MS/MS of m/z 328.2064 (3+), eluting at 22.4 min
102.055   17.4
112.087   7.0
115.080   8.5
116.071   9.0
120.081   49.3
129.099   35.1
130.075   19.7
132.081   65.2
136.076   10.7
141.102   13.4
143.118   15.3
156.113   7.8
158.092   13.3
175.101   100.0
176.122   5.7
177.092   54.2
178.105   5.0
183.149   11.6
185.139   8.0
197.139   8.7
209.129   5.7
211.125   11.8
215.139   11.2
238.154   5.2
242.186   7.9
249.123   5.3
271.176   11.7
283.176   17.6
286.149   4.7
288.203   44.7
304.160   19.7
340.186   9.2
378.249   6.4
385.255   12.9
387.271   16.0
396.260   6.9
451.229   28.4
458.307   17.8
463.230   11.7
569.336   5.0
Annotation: y2 +LR at 288.203, y3 +V at 387.271, y4 +A at 458.307, b2 +[Carbamidomethyl]-KP at 283.176, b3 +L at 396.260, y1-NH3 at 158.092, y2-NH3 at 271.176, y5-H2O at 569.336, b3-H2O at 378.249, imm. E at 102.055, imm. R-NH3 at 112.087
Possible peptides:
- [Carbamidomethyl]-KPLEAVLR: 40%
- K[Carbamidomethyl]PLEAVLR: 5%
Precursor neutral mass: 981.597 Da

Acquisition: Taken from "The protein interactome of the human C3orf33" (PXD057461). Species sampled: Homo sapiens. Experimental condition: strain: U2OS; material: cells; genotype: stable expression of 3xFlag-tagged C3orf33; treatment: anti-Flag affinity purification; medium: DMEM high glucose with 10% FBS; extract: anti-Flag bead eluate (3xFlag peptide competition). Digestion protease: trypsin. MS instrument: Q Exactive.